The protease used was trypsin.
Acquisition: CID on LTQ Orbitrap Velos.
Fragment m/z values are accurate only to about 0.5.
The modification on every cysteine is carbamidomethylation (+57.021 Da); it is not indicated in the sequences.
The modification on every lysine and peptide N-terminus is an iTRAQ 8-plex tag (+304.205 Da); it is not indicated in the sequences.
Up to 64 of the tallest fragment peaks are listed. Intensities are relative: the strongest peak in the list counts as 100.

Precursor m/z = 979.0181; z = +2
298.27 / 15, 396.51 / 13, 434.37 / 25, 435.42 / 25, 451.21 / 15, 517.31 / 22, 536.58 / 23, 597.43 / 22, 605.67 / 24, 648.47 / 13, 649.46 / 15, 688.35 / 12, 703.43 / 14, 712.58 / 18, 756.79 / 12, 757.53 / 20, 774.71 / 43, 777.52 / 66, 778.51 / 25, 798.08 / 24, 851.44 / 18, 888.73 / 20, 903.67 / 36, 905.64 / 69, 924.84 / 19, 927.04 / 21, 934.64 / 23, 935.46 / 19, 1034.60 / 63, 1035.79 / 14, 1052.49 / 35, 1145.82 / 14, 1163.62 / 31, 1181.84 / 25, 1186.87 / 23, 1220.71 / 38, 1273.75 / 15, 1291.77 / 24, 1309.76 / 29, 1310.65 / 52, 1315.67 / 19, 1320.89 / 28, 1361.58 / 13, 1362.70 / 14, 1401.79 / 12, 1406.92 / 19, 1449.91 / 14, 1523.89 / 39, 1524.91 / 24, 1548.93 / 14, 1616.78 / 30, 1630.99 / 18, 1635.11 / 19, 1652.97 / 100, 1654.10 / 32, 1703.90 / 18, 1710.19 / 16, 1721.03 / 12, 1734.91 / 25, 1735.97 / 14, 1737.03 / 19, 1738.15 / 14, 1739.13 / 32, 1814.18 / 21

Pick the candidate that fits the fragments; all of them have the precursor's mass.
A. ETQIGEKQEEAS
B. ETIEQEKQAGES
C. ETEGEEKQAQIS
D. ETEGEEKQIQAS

B, peptide ETIEQEKQAGES.

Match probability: 0.99
Assignments:
434.37  b1
517.31  b2-H2O
648.47  b3
777.52  b4
778.51  b4 M+1
798.08  b8^2+
905.64  b5
1034.60  b6
1035.79  b6 M+1
1052.49  y7
1291.77  y9-H2O
1309.76  y9
1449.91  b7-NH3
1523.89  y11
1524.91  y11 M+1